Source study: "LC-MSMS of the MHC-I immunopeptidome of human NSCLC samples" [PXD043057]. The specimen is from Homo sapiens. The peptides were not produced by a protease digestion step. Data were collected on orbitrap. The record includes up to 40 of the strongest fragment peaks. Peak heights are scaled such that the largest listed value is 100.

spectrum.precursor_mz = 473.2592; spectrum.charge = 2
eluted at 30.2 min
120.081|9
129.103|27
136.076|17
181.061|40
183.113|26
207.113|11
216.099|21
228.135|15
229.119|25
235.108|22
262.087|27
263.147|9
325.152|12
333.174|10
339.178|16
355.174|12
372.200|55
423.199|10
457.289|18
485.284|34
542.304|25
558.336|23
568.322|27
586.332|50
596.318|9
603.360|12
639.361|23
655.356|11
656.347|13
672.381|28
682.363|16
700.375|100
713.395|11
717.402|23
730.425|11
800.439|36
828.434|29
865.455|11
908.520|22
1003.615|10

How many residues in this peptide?
Residue count: 8.

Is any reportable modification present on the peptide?
Negative.

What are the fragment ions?
y6: 730.43
b2 +SQ: 216.10
b3 +R: 372.20
b4 +I: 485.28
b5 +T: 586.33
b6 +N: 700.38
b7 +Q: 828.43
y2-18: 228.14
y2-17: 229.12
y6-17: 713.40
b3-17: 355.17
b5-18: 568.32
b6-18: 682.36
a4: 457.29
a5: 558.34
a6: 672.38
a7: 800.44

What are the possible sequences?
SQRITNQV
Confidence: 99%

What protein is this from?
26S proteasome non-ATPase regulatory subunit 7 (PSMD7, P51665), residues 188 to 195.

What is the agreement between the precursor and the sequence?
Expected m/z 473.2592; deviation -0.1 ppm.

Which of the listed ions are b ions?
b2, b3, b4, b5, b6 and b7.

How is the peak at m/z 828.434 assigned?
m/z 828.434 represents b7, namely the first 7 residues (SQRITNQ), charge 1+.